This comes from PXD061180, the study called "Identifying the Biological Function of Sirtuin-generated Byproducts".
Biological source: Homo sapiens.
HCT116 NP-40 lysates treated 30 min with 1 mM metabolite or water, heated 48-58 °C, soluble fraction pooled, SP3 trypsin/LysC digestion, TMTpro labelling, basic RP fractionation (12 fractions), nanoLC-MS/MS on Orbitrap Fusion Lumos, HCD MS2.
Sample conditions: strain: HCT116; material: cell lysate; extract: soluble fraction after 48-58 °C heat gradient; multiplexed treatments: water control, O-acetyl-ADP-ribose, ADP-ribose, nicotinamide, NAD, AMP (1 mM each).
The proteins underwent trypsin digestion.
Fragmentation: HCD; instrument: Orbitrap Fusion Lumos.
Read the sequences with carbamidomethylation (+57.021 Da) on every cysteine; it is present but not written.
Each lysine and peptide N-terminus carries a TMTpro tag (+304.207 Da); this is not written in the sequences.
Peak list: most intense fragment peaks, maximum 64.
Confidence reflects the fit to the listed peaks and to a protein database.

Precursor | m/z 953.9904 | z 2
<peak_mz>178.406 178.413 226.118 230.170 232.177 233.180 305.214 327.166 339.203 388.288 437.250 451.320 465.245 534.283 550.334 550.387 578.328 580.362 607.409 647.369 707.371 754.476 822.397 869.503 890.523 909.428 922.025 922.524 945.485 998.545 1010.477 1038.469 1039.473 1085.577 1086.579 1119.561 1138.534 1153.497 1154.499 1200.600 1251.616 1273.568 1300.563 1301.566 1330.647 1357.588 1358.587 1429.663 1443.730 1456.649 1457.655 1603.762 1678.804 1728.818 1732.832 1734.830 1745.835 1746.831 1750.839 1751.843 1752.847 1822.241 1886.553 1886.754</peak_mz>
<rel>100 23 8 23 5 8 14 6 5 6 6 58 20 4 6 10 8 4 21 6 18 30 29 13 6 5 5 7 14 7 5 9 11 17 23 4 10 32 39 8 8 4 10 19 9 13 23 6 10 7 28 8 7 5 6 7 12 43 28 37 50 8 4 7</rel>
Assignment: CLEDSEDFGVK, 99%
Mods: only the fixed ones
Precursor mass error: +1.2 ppm
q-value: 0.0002
Protein's organism: Homo sapiens
Precursor neutral mass: 1905.966 Da
Fragment ions:
451.32	y1 +K
550.39	y2 +V
607.41	y3 +G
754.48	y4 +F
869.50	y5 +D
998.55	y6 +E
1085.58	y7 +S
1200.60	y8 +D
465.25	b1 +C
578.33	b2 +L
707.37	b3 +E
822.40	b4 +D
909.43	b5 +S
1038.47	b6 +E
1153.50	b7 +D
1300.56	b8 +F
1357.59	b9 +G
1456.65	b10 +V
534.28	y7-H2O^2
437.25	a1
550.33	a2
1010.48	a6
305.21	tag ion
1039.47	b6 iso1
1154.50	b7 iso1